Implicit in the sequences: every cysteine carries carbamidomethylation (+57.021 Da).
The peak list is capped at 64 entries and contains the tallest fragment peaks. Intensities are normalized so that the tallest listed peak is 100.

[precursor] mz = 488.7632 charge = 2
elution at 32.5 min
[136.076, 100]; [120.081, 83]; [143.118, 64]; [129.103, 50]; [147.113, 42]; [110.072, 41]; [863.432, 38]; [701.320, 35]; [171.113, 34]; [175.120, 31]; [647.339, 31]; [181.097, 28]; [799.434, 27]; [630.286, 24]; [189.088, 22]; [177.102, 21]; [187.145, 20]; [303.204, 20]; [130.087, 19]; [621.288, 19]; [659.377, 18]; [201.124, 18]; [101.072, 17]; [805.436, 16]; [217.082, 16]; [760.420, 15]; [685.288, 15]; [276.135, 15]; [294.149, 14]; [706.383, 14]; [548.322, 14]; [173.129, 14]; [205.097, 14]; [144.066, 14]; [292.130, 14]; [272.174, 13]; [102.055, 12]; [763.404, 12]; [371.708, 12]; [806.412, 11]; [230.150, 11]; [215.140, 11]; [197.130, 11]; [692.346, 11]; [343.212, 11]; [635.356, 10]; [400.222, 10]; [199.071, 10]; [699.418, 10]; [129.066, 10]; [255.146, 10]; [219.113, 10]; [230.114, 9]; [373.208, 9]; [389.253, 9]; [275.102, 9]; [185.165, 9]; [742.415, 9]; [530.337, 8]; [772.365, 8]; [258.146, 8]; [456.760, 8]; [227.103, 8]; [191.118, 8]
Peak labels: 102.055 E immonium, 129.103 y1-H2O, 130.087 y1-NH3, 143.118 a2, 147.113 y1, 171.113 b2, 303.204 y3, 456.760 precursor-CH4SO^2, 530.337 y5, 659.377 y6, 742.415 y7-CH4SO, 799.434 y8-CH4SO, 806.412 y7, 863.432 y8
Peptide call: LGM[Oxidation]ENIGVK
Estimated confidence: confident, 99%
Could also be: none found
Modifications: oxidation on M3
Elemental formula: C41H73N11O14S
Monoisotopic mass: 975.5059 Da
Error: +6.1 ppm
Backbone bonds with an ion: 6 of 8
Residues the ladder does not order: N5-I6, G7-V8

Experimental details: The peptides result from digestion with trypsin. Instrument and fragmentation method: Q Exactive, HCD.